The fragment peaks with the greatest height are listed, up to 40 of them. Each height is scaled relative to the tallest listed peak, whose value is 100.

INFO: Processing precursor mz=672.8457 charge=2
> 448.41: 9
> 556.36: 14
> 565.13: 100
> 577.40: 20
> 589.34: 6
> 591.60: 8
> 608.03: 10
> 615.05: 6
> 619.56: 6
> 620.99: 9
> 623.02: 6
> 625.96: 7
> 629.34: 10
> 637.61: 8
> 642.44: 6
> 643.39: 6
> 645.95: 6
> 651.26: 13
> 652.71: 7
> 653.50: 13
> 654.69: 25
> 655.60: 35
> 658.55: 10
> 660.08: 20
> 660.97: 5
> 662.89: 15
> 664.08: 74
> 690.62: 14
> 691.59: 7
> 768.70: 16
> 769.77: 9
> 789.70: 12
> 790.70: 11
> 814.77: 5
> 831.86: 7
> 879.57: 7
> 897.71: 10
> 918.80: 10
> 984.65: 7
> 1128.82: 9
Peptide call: DTPLEVLESWR
Probability: 99%
Next best: none
PTMs: none
Precursor mass error: +3.5 ppm
Share of listed intensity explained: 60%
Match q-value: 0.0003
Measured neutral mass: 1343.677 Da
Stretches of unproven order: D1-T2, P3-L4, W10-R11
Annotated peaks: y9++ (565.13), precursor-H2O++ (664.08), b6 (655.60), y4 (577.40), b7 (768.70), y5 (690.62), y6 (789.70), b8 (897.71), y7 (918.80), y3 (448.41), y9 (1128.82), b7 M+1 (769.77), b6-H2O (637.61), b8-H2O (879.57), y5 M+1 (691.59), b9 (984.65)

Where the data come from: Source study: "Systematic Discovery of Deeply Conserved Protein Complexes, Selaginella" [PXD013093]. Sample: Selaginella moellendorffii. The sample: run type: fraction series; material: green tissue; extract: native protein extract, size exclusion chromatography; fraction: SEC fraction 04. The proteins had been digested by trypsin. Measured on Orbitrap Fusion Lumos. Fragments were measured at unit resolution, so match them within 0.5 m/z.